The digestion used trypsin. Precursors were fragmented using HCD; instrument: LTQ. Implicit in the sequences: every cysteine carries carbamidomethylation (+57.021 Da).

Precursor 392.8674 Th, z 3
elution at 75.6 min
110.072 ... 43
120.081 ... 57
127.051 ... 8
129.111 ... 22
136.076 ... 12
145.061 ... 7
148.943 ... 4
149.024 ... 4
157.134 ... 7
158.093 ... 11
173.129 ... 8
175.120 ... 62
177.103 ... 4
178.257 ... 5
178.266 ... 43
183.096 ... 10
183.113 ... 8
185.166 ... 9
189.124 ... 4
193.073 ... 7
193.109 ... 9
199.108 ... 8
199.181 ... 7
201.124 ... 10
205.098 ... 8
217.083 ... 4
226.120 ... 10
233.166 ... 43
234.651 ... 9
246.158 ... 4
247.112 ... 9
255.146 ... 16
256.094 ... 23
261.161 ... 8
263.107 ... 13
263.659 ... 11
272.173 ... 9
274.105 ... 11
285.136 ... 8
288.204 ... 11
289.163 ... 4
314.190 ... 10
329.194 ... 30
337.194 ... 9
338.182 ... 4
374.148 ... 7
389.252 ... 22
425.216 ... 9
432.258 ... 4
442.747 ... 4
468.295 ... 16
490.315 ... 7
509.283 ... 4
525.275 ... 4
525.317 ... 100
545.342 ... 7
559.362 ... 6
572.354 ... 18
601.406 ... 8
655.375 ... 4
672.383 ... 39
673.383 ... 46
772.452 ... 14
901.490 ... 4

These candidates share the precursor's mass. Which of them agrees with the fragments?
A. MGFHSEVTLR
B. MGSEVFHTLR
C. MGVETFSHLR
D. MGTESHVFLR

MGSEVFHTLR, labeled B. b and y ions matched to peaks: 3 for A, 8 for B, 2 for C and 2 for D.

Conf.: 0.99
Fragment ions:
110.072 immonium H
120.081 immonium F
158.093 y1-NH3
175.120 y1
255.146 y4-NH3++
256.094 int. GSE-H2O
263.659 y4++
274.105 int. GSE
288.204 y2
337.194 y5++
389.252 y3
509.283 y4-NH3
655.375 y5-H2O
673.383 y5
772.452 y6
901.490 y7